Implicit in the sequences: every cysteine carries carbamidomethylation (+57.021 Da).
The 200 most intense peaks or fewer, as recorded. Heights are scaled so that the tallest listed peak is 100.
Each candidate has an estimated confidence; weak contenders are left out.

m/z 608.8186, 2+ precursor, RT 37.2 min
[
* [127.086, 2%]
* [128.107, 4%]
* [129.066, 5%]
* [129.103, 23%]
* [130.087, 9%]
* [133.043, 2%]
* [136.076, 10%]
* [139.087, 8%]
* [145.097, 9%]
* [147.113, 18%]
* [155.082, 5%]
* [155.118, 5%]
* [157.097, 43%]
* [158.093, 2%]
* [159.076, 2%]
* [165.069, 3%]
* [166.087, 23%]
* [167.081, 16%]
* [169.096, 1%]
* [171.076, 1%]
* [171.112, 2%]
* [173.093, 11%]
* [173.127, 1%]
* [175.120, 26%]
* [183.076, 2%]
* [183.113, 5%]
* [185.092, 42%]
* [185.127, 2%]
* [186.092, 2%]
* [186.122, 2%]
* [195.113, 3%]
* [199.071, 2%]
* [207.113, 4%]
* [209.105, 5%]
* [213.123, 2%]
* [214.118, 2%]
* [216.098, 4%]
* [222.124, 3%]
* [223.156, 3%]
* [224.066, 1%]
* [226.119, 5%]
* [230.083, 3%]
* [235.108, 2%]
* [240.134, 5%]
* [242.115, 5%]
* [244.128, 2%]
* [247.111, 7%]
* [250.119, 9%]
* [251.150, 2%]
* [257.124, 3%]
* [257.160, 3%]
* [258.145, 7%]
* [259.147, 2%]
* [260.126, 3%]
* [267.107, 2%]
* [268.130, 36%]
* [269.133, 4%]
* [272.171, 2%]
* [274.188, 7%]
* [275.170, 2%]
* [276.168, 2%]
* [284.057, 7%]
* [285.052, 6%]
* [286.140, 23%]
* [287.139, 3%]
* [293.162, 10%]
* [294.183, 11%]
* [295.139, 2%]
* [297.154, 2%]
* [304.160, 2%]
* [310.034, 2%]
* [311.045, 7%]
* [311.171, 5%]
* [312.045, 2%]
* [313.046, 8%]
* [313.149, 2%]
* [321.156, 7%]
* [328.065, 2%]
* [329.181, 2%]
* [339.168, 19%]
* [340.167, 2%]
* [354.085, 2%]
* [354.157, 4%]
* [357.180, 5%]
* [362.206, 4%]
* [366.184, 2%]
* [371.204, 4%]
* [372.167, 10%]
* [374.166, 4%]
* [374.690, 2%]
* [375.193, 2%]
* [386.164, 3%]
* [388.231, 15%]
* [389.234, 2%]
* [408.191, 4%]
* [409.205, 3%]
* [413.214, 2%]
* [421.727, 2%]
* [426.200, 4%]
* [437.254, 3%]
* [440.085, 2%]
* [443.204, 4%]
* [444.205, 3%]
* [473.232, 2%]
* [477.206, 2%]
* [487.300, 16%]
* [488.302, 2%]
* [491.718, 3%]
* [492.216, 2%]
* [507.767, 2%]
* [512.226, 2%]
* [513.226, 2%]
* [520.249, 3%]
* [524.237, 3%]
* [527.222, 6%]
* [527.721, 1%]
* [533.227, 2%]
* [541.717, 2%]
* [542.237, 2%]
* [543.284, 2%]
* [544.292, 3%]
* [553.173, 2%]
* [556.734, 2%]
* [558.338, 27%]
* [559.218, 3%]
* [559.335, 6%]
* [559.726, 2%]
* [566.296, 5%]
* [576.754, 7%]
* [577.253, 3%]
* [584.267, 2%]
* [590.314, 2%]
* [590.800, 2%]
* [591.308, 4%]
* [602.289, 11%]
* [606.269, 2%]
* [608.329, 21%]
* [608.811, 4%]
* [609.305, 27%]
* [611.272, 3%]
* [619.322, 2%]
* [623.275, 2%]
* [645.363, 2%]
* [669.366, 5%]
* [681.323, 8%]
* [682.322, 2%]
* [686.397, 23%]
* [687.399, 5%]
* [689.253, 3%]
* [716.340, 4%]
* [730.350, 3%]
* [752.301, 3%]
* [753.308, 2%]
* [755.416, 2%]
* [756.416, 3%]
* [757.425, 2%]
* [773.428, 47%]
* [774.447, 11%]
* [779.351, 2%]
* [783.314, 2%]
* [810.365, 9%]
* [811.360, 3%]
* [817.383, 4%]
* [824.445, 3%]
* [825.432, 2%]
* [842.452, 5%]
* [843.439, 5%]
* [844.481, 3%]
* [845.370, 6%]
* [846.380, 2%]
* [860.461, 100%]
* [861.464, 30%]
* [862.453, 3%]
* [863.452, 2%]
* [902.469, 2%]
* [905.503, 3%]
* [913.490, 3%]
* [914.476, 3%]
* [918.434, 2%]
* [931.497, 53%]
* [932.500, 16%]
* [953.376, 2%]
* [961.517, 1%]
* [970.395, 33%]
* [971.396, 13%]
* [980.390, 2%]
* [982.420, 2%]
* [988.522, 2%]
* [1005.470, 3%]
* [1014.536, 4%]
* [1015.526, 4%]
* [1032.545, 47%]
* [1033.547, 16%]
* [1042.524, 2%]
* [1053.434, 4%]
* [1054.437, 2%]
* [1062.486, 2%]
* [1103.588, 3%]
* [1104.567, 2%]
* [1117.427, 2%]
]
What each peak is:
internal-AT-CO: 145.097
internal-AT-H2O: 155.082
a2: 157.097
y1-NH3: 158.093
internal-AS: 159.076
b2-H2O: 167.081
internal-AV: 171.112
internal-AT: 173.093
y1: 175.120
b2: 185.092
internal-VN-CO: 186.122
internal-VN: 214.118
internal-SQ: 216.098
internal-ATA-H2O: 226.119
internal-TAS-H2O: 242.115
internal-ATA: 244.128
y2-NH3: 257.160
a3: 258.145
a3 iso1: 259.147
internal-TAS: 260.126
b3-H2O: 268.130
b3-H2O iso1: 269.133
y2: 274.188
b3: 286.140
a4: 329.181
b4-H2O: 339.168
b4: 357.180
y3-NH3: 371.204
internal-ASSQ: 374.166
y3: 388.231
y3 iso1: 389.234
internal-QAVN: 413.214
y8-H2O++: 421.727
b5-H2O: 426.200
y4: 487.300
y4 iso1: 488.302
y10-H2O++: 507.767
y5: 558.338
y6-NH3: 669.366
y6: 686.397
y6 iso1: 687.399
y7-H2O: 755.416
y7: 773.428
y8-H2O: 842.452
y8-NH3: 843.439
y8: 860.461
y8 iso1: 861.464
y9-H2O: 913.490
y9-NH3: 914.476
y9: 931.497
y9 iso1: 932.500
y10-H2O: 1014.536
y10-NH3: 1015.526
y10: 1032.545
y10 iso1: 1033.547
b11: 1042.524
y11: 1103.588
Shortlist:
1) (ac)-AATASSQAVNVR (confidence 85%)
2) something unlisted (confidence 15%)
Modified residues: acetylation on the N-terminus | Formula: C49H85N17O19 | Precursor mass error: +1.5 ppm | Share of listed intensity explained: 54% | Bond coverage: 11 of 11 | Organism: Bombyx mori | Order taken from the database: none

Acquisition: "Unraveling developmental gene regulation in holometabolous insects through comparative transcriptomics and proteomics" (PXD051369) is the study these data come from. This one is from Bombyx mori. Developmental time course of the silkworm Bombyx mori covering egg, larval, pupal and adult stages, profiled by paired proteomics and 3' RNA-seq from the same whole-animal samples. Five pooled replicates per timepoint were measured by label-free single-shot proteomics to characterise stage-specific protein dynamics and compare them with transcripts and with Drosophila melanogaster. Recorded for this sample: material: whole animal; time: pupa, day 3 post-pupation; stage: pupa. Digestion: trypsin. Mass spectrometer Orbitrap Exploris 480, fragmentation HCD.